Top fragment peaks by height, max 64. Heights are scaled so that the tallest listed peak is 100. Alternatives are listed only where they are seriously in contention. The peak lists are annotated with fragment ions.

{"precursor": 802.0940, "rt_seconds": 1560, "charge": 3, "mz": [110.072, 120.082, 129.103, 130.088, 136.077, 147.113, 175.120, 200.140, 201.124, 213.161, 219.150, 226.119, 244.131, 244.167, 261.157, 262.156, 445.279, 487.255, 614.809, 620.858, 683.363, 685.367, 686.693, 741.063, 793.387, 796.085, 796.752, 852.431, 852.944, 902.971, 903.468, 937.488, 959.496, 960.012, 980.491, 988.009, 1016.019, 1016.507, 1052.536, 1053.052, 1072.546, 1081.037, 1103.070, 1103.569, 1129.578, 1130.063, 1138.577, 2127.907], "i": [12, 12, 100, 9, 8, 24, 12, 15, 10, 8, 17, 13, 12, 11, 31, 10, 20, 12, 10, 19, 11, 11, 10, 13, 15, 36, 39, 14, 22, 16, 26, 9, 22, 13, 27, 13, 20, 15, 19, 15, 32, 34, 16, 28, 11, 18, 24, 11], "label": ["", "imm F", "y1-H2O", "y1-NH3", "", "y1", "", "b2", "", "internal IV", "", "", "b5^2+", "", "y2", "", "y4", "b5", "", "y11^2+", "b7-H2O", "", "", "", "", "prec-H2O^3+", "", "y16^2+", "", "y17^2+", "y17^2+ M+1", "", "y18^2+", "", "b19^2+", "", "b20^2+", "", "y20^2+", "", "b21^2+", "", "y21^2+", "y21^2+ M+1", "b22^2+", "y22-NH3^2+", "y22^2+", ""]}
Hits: {"KATGELTGGFSDIVRNPTDALNK": "confident"}
Modifications: none
Elemental formula: C103H170N30O36
Monoisotopic mass: 2403.2394 Da
Precursor mass error: +8.6 ppm
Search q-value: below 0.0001
Source protein: MttA/Hcf106 family (DEACI_2413, A0A8S0Y377)
Residues whose order the peaks leave open: G4-E5, G8-D12, I13-D19

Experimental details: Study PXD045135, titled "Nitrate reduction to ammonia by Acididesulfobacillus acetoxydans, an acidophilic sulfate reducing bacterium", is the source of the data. Source species: Acididesulfobacillus acetoxydans. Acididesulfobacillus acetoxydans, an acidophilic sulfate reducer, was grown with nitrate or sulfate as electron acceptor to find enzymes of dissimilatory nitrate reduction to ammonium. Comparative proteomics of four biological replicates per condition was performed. Digestion enzyme: trypsin. Tandem mass spectra were obtained on Orbitrap Exploris 480 by means of HCD fragmentation.